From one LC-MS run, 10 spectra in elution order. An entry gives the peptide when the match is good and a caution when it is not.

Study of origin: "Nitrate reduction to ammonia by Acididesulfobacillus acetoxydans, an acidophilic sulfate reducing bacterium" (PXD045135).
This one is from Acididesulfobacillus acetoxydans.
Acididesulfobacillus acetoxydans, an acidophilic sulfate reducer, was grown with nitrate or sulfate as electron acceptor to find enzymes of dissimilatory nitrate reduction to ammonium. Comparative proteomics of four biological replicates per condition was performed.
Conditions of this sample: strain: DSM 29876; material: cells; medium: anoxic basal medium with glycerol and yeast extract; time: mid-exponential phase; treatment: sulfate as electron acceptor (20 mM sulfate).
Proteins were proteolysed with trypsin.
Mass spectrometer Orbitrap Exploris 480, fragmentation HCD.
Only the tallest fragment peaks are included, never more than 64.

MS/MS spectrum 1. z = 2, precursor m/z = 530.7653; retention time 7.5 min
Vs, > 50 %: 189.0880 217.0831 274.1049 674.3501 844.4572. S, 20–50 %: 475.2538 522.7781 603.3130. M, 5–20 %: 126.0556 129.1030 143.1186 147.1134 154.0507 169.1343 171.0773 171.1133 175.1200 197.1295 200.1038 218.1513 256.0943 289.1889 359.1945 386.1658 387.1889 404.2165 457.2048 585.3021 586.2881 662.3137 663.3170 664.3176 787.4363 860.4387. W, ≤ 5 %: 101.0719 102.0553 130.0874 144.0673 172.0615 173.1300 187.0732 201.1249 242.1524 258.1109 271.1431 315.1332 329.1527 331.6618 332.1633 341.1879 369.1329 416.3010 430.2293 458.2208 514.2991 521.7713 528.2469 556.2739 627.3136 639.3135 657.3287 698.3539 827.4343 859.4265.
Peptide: SEGLAQADAAK, fairly confident, 90%
Modified residues: none | Elemental formula: C43H73N13O18 | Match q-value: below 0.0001 | Precursor neutral mass: 1059.516 Da
Labelled peaks:
| m/z | ion |
|---|---|
| 101.0719 | immonium Q |
| 102.0553 | immonium E |
| 129.1030 | y(1)-H2O |
| 130.0874 | y(1)-NH3 |
| 143.1186 | int. GL-CO |
| 147.1134 | y(1) |
| 171.1133 | int. GL |
| 187.0732 | int. EG |
| 189.0880 | a(2) |
| 200.1038 | int. AQ |
| 201.1249 | y(2)-NH3 |
| 217.0831 | b(2) |
| 218.1513 | y(2) |
| 242.1524 | int. GLA |
| 256.0943 | b(3)-H2O |
| 258.1109 | int. ADA |
| 271.1431 | int. AQA |
| 274.1049 | b(3) |
| 289.1889 | y(3) |
| 315.1332 | int. QAD |
| 359.1945 | a(4) |
| 387.1889 | b(4) |
| 404.2165 | y(4) |
| 475.2538 | y(5) |
| 585.3021 | y(6)-H2O |
| 586.2881 | b(6) |
| 603.3130 | y(6) |
| 639.3135 | b(7)-H2O |
| 657.3287 | b(7) |
| 674.3501 | y(7) |
| 787.4363 | y(8) |
| 827.4343 | y(9)-NH3 |
| 844.4572 | y(9) |

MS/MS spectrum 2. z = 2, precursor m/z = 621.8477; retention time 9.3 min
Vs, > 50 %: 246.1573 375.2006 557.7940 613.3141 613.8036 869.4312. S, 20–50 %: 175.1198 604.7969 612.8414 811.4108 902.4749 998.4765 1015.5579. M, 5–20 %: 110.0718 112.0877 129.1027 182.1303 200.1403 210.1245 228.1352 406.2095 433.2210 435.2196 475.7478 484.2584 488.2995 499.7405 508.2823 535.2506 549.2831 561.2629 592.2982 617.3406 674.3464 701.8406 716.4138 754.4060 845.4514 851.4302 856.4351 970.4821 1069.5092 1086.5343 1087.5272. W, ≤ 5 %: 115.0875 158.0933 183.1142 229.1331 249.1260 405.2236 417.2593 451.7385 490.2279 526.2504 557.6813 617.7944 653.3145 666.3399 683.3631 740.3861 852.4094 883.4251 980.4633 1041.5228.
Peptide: QVIGEVEAGGKR, confident, 99%
Modified residues: none | Elemental formula: C52H91N17O18 | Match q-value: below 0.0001 | Precursor neutral mass: 1241.681 Da
Labelled peaks:
| m/z | ion |
|---|---|
| 112.0877 | immonium R-NH3 |
| 158.0933 | y(1)-NH3 |
| 175.1198 | y(1) |
| 200.1403 | a(2) |
| 210.1245 | b(2)-H2O |
| 228.1352 | b(2) |
| 417.2593 | y(4) |
| 451.7385 | y(9)²⁺ |
| 488.2995 | y(5) |
| 508.2823 | y(10)²⁺ |
| 612.8414 | precursor-H2O²⁺ |
| 617.3406 | y(6) |
| 716.4138 | y(7) |
| 845.4514 | y(8) |
| 902.4749 | y(9) |
| 1015.5579 | y(10) |
Likely co-fragmented peptide: EFRHLADEAR [z=2] - y(2) 246.1573, y(3) 375.2006, b(3) 433.2210, y(4) 490.2279, y(5) 561.2629, y(6) 674.3464, b(5) 683.3631, b(6) 754.4060, y(7) 811.4108, b(7) 869.4312, b(8) 998.4765, b(9) 1069.5092

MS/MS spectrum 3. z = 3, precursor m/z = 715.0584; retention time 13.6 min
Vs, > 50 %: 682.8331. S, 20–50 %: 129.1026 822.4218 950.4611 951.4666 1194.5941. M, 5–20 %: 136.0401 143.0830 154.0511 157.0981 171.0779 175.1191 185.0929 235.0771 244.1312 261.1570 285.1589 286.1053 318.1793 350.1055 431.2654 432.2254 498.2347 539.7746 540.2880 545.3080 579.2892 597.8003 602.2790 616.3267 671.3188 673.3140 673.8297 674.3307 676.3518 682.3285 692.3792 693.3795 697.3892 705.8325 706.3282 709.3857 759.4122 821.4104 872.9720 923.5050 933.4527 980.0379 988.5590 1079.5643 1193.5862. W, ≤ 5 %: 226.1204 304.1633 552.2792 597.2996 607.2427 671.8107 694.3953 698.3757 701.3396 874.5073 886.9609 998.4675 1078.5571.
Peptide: SPLTGGIKESNAGGSAAQKLTR, fairly confident, 90%
Modified residues: none | Elemental formula: C89H155N29O32 | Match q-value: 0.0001 | Precursor neutral mass: 2142.153 Da
Labelled peaks:
| m/z | ion |
|---|---|
| 157.0981 | a(2) |
| 175.1191 | y(1) |
| 185.0929 | b(2) |
| 709.3857 | precursor-NH3³⁺ |
| 759.4122 | y(15)²⁺ |
| 872.9720 | y(18)²⁺ |
| 874.5073 | y(8) |
| 923.5050 | y(19)²⁺ |
| 980.0379 | y(20)²⁺ |
| 988.5590 | y(10) |
Likely co-fragmented peptide: SM[Oxidation]DKEELFQER [z=2] - b(2) 235.0771, y(2) 304.1633, b(3) 350.1055, y(3) 432.2254, y(4) 579.2892, b(5) 607.2427, y(5) 692.3792, y(7) 950.4611, y(8) 1078.5571, y(9) 1193.5862

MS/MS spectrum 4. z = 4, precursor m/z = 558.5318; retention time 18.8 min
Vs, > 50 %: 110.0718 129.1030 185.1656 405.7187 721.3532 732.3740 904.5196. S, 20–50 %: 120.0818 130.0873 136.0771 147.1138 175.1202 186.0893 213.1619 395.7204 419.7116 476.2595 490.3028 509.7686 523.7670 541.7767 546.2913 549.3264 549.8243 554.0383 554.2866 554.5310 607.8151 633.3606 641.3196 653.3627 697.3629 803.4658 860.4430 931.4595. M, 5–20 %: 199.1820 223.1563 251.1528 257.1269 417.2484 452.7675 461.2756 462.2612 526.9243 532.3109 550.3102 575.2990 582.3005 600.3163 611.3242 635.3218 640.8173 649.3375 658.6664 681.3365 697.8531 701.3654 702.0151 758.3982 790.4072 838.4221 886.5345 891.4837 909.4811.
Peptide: SGIGRETHLMMLDHYSQKK, fairly confident, 90%
Modified residues: none | Elemental formula: C95H155N29O29S2 | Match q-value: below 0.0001 | Precursor neutral mass: 2230.098 Da
Labelled peaks:
| m/z | ion |
|---|---|
| 110.0718 | immonium H |
| 129.1030 | y(1)-H2O |
| 130.0873 | y(1)-NH3 |
| 136.0771 | immonium Y |
| 147.1138 | y(1) |
| 395.7204 | y(6)²⁺ |
| 419.7116 | b(8)²⁺ |
| 476.2595 | b(9)²⁺ |
| 490.3028 | y(4) |
| 509.7686 | y(8)²⁺ |
| 526.9243 | b(14)³⁺ |
| 541.7767 | b(10)²⁺ |
| 554.0383 | precursor-H2O⁴⁺ |
| 554.2866 | precursor-NH3⁴⁺ |
| 575.2990 | y(9)²⁺ |
| 582.3005 | b(6)-H2O |
| 600.3163 | b(6) |
| 640.8173 | y(10)²⁺ |
| 641.3196 | y(10)²⁺ isotope |
| 653.3627 | y(5) |
| 658.6664 | y(16)³⁺ |
| 697.3629 | y(11)²⁺ |
| 701.3654 | b(7) |
| 721.3532 | b(13)²⁺ |
| 790.4072 | y(6) |
| 838.4221 | b(8) |
Likely co-fragmented peptide: LVTGLTASGVAK [z=2] - b(2) 213.1619, y(5) 461.2756, y(6) 532.3109, y(7) 633.3606, y(9) 803.4658, y(10) 904.5196

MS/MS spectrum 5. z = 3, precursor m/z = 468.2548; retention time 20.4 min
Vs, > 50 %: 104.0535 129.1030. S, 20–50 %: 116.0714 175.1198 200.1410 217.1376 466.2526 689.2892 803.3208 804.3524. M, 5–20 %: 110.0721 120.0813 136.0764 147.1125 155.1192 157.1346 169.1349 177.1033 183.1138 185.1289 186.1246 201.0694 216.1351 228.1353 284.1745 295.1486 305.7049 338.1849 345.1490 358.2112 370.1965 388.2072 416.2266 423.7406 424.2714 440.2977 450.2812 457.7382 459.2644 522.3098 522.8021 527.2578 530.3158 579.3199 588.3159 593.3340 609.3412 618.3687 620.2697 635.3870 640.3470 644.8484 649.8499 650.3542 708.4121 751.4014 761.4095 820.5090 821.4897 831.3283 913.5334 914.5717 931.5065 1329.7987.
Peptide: NLMIKYIQDHK, fairly confident, 90%
Modified residues: none | Elemental formula: C63H103N17O17S | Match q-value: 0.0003 | Precursor neutral mass: 1401.743 Da
Labelled peaks:
| m/z | ion |
|---|---|
| 104.0535 | immonium M |
| 110.0721 | immonium H |
| 129.1030 | y(1)-H2O |
| 136.0764 | immonium Y |
| 147.1125 | y(1) |
| 200.1410 | a(2) |
| 228.1353 | b(2) |
| 284.1745 | y(2) |
| 457.7382 | y(7)-NH3²⁺ |
| 466.2526 | y(7)²⁺ |
| 522.8021 | y(8)²⁺ |
| 527.2578 | y(4) |
| 579.3199 | y(9)-H2O²⁺ |
| 588.3159 | y(9)²⁺ |
| 640.3470 | y(5) |
| 644.8484 | y(10)²⁺ |
| 931.5065 | y(7) |

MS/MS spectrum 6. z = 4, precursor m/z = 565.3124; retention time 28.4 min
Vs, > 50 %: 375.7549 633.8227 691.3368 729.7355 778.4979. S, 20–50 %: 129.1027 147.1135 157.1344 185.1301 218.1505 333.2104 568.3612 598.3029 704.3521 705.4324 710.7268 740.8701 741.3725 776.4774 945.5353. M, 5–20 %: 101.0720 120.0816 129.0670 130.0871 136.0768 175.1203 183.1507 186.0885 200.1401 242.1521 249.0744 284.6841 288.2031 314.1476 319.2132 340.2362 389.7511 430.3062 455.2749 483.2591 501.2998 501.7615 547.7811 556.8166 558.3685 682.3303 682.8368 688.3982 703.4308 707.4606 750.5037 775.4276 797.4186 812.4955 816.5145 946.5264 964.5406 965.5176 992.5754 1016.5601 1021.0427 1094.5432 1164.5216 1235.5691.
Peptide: AGGLRLPLVDATEGEREYLAK, confident, 99%
Modified residues: none | Elemental formula: C99H164N28O32 | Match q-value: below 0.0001 | Precursor neutral mass: 2257.220 Da
Labelled peaks:
| m/z | ion |
|---|---|
| 101.0720 | a(2) |
| 129.0670 | b(2) |
| 129.1027 | y(1)-H2O |
| 130.0871 | y(1)-NH3 |
| 136.0768 | immonium Y |
| 147.1135 | y(1) |
| 157.1344 | int. LA-CO |
| 185.1301 | int. LA |
| 186.0885 | b(3) |
| 200.1401 | y(2)-H2O |
| 218.1505 | y(2) |
| 284.6841 | b(6)²⁺ |
| 333.2104 | b(7)²⁺ |
| 389.7511 | b(8)²⁺ |
| 455.2749 | b(5) |
| 483.2591 | y(8)²⁺ |
| 547.7811 | y(9)²⁺ |
| 568.3612 | b(6) |
| 598.3029 | y(10)²⁺ |
| 633.8227 | y(11)²⁺ |
| 682.3303 | y(12)-H2O²⁺ |
| 682.8368 | y(12)-H2O²⁺ isotope |
| 691.3368 | y(12)²⁺ |
| 710.7268 | y(19)³⁺ |
| 729.7355 | y(20)³⁺ |
| 740.8701 | y(13)²⁺ |
| 741.3725 | y(13)²⁺ isotope |
| 750.5037 | a(8) |
| 778.4979 | b(8) |
| 797.4186 | y(14)²⁺ |
| 965.5176 | y(8) |
| 1021.0427 | b(19)²⁺ |
| 1094.5432 | y(9) |

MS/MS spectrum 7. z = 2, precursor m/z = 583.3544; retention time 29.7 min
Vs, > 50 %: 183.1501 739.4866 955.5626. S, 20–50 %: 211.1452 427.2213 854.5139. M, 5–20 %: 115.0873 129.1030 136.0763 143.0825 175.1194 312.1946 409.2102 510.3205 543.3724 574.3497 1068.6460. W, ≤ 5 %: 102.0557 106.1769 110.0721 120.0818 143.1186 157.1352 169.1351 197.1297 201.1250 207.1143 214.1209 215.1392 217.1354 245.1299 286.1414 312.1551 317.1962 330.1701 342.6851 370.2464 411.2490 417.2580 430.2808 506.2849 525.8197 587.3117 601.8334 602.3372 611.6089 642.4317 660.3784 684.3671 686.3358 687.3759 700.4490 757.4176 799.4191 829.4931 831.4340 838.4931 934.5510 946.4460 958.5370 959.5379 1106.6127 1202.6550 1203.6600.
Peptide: TLLNIAFVFK, tentative, 60%
Precursor neutral mass: 1164.694 Da
Labelled peaks:
| m/z | ion |
|---|---|
| 120.0818 | immonium F |
| 129.1030 | y(1)-H2O |
| 197.1297 | b(2)-H2O |
| 215.1392 | b(2) |
| 574.3497 | precursor-H2O²⁺ |
| 838.4931 | y(7) |
| 854.5139 | b(8)-H2O |
| 934.5510 | y(8)-NH3 |
Likely co-fragmented peptide: AAALGYSHALGIPFEEGLIKNR [z=4] - b(2) 143.0825, y(1) 175.1194, b(3) 214.1209, y(3) 417.2580, y(6) 700.4490, y(7) 829.4931, y(8) 958.5370, y(10) 1202.6550

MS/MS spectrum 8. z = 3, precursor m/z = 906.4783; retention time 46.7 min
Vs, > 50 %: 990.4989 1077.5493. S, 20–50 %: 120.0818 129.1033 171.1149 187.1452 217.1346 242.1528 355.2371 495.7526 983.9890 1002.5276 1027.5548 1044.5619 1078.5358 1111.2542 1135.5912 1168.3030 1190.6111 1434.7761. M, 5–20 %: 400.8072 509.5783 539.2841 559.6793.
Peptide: AVALIEETVENNPFISPYLQAQDR, fairly confident, 90%
Modified residues: none | Elemental formula: C121H189N31O40 | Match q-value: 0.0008 | Precursor neutral mass: 2716.413 Da
Labelled peaks:
| m/z | ion |
|---|---|
| 120.0818 | immonium F |
| 171.1149 | b(2) |
| 242.1528 | b(3) |
| 355.2371 | b(4) |
| 495.7526 | y(8)²⁺ |
| 539.2841 | y(9)²⁺ |
| 990.4989 | y(8) |
| 1077.5493 | y(9) |
| 1190.6111 | y(10) |
| 1434.7761 | y(12) |

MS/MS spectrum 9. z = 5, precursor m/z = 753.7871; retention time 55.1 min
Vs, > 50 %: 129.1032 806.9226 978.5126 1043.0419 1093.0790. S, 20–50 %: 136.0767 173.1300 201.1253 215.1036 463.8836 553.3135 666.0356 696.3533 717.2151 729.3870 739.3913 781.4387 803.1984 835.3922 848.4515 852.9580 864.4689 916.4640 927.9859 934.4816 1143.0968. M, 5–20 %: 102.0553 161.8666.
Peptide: VDVPAAWAGAAEEAAATVETELPAFIRDVHNKMER, tentative, 60%
Precursor neutral mass: 3763.899 Da
Labelled peaks:
| m/z | ion |
|---|---|
| 102.0553 | immonium E |
| 173.1300 | int. TV-CO |
| 201.1253 | int. TV |
| 215.1036 | b(2) |
| 739.3913 | b(7) |
| 806.9226 | y(13)²⁺ |
| 927.9859 | y(15)²⁺ |
| 978.5126 | y(16)²⁺ |
| 1043.0419 | y(17)²⁺ |
| 1143.0968 | y(19)²⁺ |

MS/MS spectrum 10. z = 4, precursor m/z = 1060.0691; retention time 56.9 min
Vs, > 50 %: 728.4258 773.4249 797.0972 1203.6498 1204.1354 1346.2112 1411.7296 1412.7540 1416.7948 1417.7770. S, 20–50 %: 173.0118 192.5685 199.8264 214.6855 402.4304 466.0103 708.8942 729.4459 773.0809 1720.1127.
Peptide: RRPEPKPNSEQFIPVDMVITAVGQMPDLSYLPLTLER, tentative, 60%
Precursor neutral mass: 4236.247 Da
Labelled peaks:
| m/z | ion |
|---|---|
| 708.8942 | y(12)²⁺ |
| 728.4258 | y(6) |
| 1203.6498 | b(21)²⁺ |
| 1416.7948 | y(12) |